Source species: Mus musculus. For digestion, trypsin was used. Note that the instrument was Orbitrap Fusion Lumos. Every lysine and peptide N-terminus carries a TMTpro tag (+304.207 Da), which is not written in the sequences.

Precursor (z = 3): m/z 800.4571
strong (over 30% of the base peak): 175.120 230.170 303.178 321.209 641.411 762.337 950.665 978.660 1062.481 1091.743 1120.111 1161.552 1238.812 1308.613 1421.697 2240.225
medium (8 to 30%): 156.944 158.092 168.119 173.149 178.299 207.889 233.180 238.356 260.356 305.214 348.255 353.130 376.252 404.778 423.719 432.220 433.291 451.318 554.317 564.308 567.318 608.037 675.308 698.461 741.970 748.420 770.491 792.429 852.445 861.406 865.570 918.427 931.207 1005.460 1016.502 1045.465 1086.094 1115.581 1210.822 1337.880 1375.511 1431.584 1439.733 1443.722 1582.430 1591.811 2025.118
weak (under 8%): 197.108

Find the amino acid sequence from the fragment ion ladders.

The neutral mass of the precursor (m/z 800.4571, 3+) is 2398.349 Da.

y-ion ladder, read starting at the C-terminus, from H2O plus a proton (19.018):
y1 175.120: +156.102 = R
y 303.178: +128.058 = possibly Q, or A + G
y 432.220: +129.042 = E
y 675.308: +243.088 = possibly D + Q, or E + N, or G + W
y 762.337: +87.029 = S
y 861.406: +99.069 = V
y 918.427: +57.021 = G
y 1005.460: +87.033 = S
y 1062.481: +57.021 = G
y 1161.552: +99.071 = V
y 1308.613: +147.061 = F
y 1421.697: +113.084 = L/I
y 1591.811: +170.114 = possibly A + V, or G + L/I
Spacing between the final y ion and MH+: 807.55 = possibly A + K(+304.21), after taking off the terminal +304.21

b series from the N-terminal end, starting value H+ (1.007):
b1 376.252: +375.245 = A with the terminal +304.21
b3 865.570: +489.318 = possibly G + K(+304.21)
b4 978.660: +113.090 = L/I
b5 1091.743: +113.083 = L/I
b6 1238.812: +147.069 = F
b7 1337.880: +99.068 = V

From b 376.252, y 1591.811 and the neutral mass: 432.30 = K(+304.21)
From b 865.570, y 1591.811 and the neutral mass: 57.02 = G

These singly charged ions give only part of the sequence: AKGLLFVGSGVS{243.088}E{128.058}R. Read L as L or I.

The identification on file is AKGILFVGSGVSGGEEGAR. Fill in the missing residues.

243.088 = GGE (calculated 243.086)
128.058 = GA (calculated 128.059)
Peptide mass: 2398.347 Da (calculated).

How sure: 0.99
Assignments: 158.092 [y1-NH3], 175.120 [y1], 303.178 [y3], 305.214 [intact tag], 348.255 [a1], 376.252 [b1], 404.778 [b2^2], 432.220 [y4], 433.291 [b3^2], 675.308 [y7], 762.337 [y8], 861.406 [y9], 865.570 [b3], 918.427 [y10], 950.665 [a4], 978.660 [b4], 1005.460 [y11], 1062.481 [y12], 1091.743 [b5], 1161.552 [y13], 1210.822 [a6], 1238.812 [b6], 1308.613 [y14], 1337.880 [b7], 1421.697 [y15], 1591.811 [y17]